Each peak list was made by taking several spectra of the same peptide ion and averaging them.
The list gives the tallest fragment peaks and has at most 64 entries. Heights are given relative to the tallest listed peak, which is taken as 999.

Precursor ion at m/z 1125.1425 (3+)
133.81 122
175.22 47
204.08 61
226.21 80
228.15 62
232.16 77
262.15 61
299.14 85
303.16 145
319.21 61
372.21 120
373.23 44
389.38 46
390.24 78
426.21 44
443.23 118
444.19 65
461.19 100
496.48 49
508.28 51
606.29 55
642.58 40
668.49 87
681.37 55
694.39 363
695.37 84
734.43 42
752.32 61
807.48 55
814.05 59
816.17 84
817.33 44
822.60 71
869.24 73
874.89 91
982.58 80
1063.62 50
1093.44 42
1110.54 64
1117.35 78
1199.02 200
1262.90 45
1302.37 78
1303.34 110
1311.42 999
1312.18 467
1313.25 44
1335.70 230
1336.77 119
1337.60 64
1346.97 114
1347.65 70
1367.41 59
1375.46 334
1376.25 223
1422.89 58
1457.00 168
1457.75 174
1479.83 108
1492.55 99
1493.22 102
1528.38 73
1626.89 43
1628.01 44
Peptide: SAC[Carbamidomethyl]AAYGAPQYC[Carbamidomethyl]C[Carbamidomethyl]TGQ[Deamidated]FGSPQQC[Carbamidomethyl]KPTAYSR
Certainty: 95%
Chemical formula: C141H209N41O48S4
Calculated monoisotopic mass: 3372.4057 Da
Bonds covered: 19 of 29
Order taken from the database: S1-C3, P9-Q10, Y11-Q16, P20-Q21, A27-Y28
Labelled peaks: {"1311.42": "y22 2+", "694.39": "y6", "1375.46": "y24 2+", "1335.70": "y11", "1199.02": "y20 2+", "1457.00": "y25 2+", "372.21": "b4-H2O", "1336.77": "y11 M+1", "443.23": "b5-H2O", "1346.97": "y23 2+", "1479.83": "y13", "461.19": "b5", "1492.55": "y26 2+", "668.49": "y11 2+", "299.14": "y5 2+", "695.37": "y6 M+1", "982.58": "y8", "390.24": "b4", "1528.38": "y27 2+", "822.60": "y7", "1110.54": "y9", "262.15": "y2", "319.21": "b3", "752.32": "b8", "814.05": "y14 2+", "1422.89": "y12", "681.37": "b7", "606.29": "b6-H2O", "496.48": "y4", "175.22": "y1", "1628.01": "y14 M+1", "1626.89": "y14", "734.43": "b8-H2O"}

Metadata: Species of origin: Zea mays. The spectra were recorded with HCD fragmentation. Fragment tolerance: 0.5 m/z.